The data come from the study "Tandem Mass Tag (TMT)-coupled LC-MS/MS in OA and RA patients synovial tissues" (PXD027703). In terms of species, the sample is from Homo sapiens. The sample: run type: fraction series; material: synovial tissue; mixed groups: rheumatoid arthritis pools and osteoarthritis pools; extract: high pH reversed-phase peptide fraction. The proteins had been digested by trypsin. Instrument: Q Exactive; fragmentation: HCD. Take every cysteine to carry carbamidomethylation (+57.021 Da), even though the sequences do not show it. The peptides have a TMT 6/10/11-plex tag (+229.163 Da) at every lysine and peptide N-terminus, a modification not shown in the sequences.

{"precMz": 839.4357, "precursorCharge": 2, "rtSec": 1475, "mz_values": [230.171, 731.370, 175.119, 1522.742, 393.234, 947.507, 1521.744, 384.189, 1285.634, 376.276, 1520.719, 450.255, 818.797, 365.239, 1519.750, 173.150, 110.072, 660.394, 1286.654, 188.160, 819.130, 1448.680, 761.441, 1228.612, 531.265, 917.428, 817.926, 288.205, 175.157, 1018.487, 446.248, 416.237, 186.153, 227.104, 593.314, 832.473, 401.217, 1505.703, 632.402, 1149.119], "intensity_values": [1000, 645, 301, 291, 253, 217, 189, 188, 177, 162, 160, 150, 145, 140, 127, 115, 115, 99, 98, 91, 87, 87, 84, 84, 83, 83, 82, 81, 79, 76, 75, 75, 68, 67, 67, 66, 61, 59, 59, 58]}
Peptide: YGPLTADGTTAPER
Estimated confidence: 0.99
Chemical formula: C70[13C]4H117N18[15N]O25 | Calculated mass: 1676.8573 Da | Error: -0.2 ppm | Intensity explained: 61% | Cleavages seen: 8 of 13 | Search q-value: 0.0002 | Taxon: Homo sapiens
Interpreted peaks: whole tag 230.171, y7 731.370, y1 175.119, b1 393.234, b7 947.507, y3-NH3 384.189, y13 1285.634, b2 450.255, a1 365.239, b4 660.394, b5 761.441, y12 1228.612, y9 917.428, y10 1018.487, PE internal 227.104, b6 832.473, y3 401.217, a4 632.402